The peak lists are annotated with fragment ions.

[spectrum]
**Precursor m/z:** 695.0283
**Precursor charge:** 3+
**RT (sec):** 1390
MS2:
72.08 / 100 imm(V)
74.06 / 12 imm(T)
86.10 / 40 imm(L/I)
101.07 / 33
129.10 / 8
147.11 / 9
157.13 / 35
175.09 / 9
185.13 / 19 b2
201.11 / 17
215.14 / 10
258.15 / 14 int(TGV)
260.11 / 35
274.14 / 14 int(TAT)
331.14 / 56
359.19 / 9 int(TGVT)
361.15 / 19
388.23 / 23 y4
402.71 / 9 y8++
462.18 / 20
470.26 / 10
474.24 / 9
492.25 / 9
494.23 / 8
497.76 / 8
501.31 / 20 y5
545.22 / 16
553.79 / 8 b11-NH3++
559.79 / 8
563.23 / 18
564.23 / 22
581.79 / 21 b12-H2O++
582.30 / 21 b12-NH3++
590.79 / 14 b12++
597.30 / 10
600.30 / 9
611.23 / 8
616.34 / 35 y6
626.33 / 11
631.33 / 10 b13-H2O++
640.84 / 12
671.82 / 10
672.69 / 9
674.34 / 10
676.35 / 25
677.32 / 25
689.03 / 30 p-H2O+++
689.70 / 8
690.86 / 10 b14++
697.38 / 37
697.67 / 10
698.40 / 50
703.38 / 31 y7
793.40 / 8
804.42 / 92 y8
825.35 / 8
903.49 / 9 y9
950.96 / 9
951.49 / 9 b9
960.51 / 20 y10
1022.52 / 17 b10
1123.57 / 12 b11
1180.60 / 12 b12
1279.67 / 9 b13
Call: AILATHNETATGVTSDIGGVR - 99%
Modified residues: none; Matched intensity: 50%; Bond coverage: 10 of 20; Protein: Serine-glyoxylate aminotransferase (sgaA, G4T3S7); Protein's organism: Methylotuvimicrobium alcaliphilum; Precursor neutral mass: 2082.063 Da

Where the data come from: Organism(s): Methylotuvimicrobium alcaliphilum 20Z. Batch cultures in 10 ml Pi medium (3% NaCl) under methane:air at 30°C; cells harvested at 24 and 48 h, stored at −80°C; whole-proteome digestion and LC-MS/MS per published protocol; label-free NSAF quantification. Sample details: material: cells; medium: Pi medium with methane. Digestion was done with trypsin. Instrument = 6550 iFunnel Q-TOF LC/MS.